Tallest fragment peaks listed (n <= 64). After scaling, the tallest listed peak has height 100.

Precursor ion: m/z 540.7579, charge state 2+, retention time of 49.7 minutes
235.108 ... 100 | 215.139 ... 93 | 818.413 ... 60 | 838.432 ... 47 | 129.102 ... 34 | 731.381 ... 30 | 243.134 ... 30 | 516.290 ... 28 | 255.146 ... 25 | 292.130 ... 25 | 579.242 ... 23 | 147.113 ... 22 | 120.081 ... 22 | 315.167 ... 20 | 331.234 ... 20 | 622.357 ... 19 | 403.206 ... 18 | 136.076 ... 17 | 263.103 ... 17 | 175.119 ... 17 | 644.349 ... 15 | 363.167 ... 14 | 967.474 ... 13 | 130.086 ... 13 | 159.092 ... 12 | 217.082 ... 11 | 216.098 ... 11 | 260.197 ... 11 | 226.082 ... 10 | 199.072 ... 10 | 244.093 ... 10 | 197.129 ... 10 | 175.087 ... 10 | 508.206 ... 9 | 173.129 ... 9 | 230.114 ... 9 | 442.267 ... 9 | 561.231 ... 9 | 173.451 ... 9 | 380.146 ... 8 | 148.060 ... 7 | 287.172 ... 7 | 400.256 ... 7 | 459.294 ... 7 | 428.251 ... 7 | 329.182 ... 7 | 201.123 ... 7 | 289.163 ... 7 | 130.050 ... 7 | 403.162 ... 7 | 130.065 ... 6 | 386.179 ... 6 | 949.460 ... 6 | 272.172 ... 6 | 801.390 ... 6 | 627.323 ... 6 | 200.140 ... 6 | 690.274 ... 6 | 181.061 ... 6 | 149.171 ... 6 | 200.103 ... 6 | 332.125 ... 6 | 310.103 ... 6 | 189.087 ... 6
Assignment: DFSSQINNR
Posterior probability: 99%
PTMs: none; Error: +1.5 ppm; Share of listed intensity explained: 33%; Protein: MBOAT family protein (HMPREF0397_1938, D5RFF3); Protein's organism: Fusobacterium nucleatum; Observed mass: 1079.501 Da
Peak labels: 120.081 is immonium F | 175.119 is y1 | 235.108 is a2 | 263.103 is b2 | 289.163 is y2 | 329.182 is int(SQI) | 332.125 is b3-H2O | 386.179 is y3-NH3 | 403.206 is y3 | 516.290 is y4 | 627.323 is y5-NH3 | 644.349 is y5 | 731.381 is y6 | 801.390 is y7-NH3 | 818.413 is y7
Probably co-isolated: LESEYQAIK, 2+, precursor 540.78. Ions: 147.113 is y1 | 243.134 is b2 | 260.197 is y2 | 331.234 is y3 | 459.294 is y4 | 622.357 is y5 | 838.432 is y7 | 967.474 is y8

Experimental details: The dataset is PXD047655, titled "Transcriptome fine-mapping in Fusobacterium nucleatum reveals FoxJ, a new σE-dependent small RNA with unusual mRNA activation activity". The biological material was derived from Fusobacterium nucleatum subsp. nucleatum ATCC 23726. The sample: strain: ATCC 23726; material: cells; genome: NZ_CP028109.1. The proteins were cleaved with trypsin. Mass spectrometer: Orbitrap Fusion. Fragmentation method: HCD.